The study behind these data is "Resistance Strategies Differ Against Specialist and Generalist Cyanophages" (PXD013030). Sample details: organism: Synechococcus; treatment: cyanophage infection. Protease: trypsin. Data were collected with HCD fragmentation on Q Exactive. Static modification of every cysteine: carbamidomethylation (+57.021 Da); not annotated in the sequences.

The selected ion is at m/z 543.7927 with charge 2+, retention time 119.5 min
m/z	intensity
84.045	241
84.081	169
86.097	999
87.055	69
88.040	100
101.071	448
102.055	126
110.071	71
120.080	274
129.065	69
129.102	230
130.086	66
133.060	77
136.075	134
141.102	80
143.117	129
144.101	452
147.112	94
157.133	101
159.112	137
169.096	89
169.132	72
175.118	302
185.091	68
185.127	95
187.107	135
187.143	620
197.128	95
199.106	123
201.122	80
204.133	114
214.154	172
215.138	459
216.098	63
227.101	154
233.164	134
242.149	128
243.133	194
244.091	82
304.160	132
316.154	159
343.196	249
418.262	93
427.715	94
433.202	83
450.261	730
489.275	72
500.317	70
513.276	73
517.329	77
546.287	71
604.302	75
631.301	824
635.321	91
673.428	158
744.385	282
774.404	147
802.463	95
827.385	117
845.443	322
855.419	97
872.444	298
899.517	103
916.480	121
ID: TLQLPTEER - 0.99
Mass error: -0.8 ppm
Share of listed intensity explained: 46%
Cleavages seen: 6 of 8
Measured neutral mass: 1085.571 Da
Order taken from the database: T1-L2, P5-T6
Matched peaks:
84.045	241	imm(E-H2O)
84.081	169	unknown
86.097	999	imm(L/I)
87.055	69	unknown
88.040	100	unknown
101.071	448	imm(Q)
102.055	126	imm(E)
110.071	71	unknown
120.080	274	unknown
129.065	69	unknown
129.102	230	unknown
130.086	66	unknown
133.060	77	unknown
136.075	134	unknown
141.102	80	unknown
143.117	129	unknown
144.101	452	unknown
147.112	94	unknown
157.133	101	unknown
159.112	137	unknown
169.096	89	unknown
169.132	72	unknown
175.118	302	y(1)
185.091	68	unknown
185.127	95	unknown
187.107	135	unknown
187.143	620	a(2)
197.128	95	b(2)-H2O
199.106	123	unknown
201.122	80	unknown
204.133	114	unknown
214.154	172	unknown
215.138	459	b(2)
216.098	63	unknown
227.101	154	unknown
233.164	134	unknown
242.149	128	unknown
243.133	194	unknown
244.091	82	unknown
304.160	132	y(2)
316.154	159	y(5)^2
343.196	249	b(3)
418.262	93	unknown
427.715	94	unknown
433.202	83	y(3)
450.261	730	unknown
489.275	72	unknown
500.317	70	unknown
513.276	73	unknown
517.329	77	unknown
546.287	71	unknown
604.302	75	unknown
631.301	824	y(5)
635.321	91	unknown
673.428	158	unknown
744.385	282	y(6)
774.404	147	unknown
802.463	95	unknown
827.385	117	unknown
845.443	322	unknown
855.419	97	y(7)-NH3
872.444	298	y(7)
899.517	103	unknown
916.480	121	unknown